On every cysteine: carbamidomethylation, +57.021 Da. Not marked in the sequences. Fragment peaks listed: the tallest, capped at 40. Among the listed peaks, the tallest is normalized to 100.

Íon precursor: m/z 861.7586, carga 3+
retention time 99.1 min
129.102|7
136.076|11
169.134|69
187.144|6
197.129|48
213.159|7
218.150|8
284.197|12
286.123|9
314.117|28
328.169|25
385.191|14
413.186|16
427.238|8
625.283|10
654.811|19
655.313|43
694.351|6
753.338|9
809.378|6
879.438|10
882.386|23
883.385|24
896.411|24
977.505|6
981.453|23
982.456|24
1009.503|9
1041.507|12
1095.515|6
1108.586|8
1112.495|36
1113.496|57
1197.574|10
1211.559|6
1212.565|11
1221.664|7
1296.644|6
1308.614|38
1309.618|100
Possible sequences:
  TLQGAVSPMTDSVVSTISDATAEFR [0.90]
Modifications: none
Chemical formula: C109H179N29O41S
Theoretical neutral mass: 2582.2534 Da
Error: +0.2 ppm
Order not fixed by the main ion series: T1-V13, S15-T16, A20-R25
Interpreted peaks: 187.144 (a2); 197.129 (b2-H2O); 694.351 (y6); 809.378 (y7); 896.411 (y8); 1009.503 (y9); 1197.574 (y11); 1296.644 (y12)

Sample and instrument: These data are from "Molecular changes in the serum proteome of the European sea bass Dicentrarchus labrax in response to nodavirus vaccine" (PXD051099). The sample is from Dicentrarchus labrax. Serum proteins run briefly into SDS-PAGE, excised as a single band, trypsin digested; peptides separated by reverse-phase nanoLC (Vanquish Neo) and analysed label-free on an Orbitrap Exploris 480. Sample details: material: blood serum. The proteins had been digested by trypsin. Recorded on Orbitrap Exploris 480.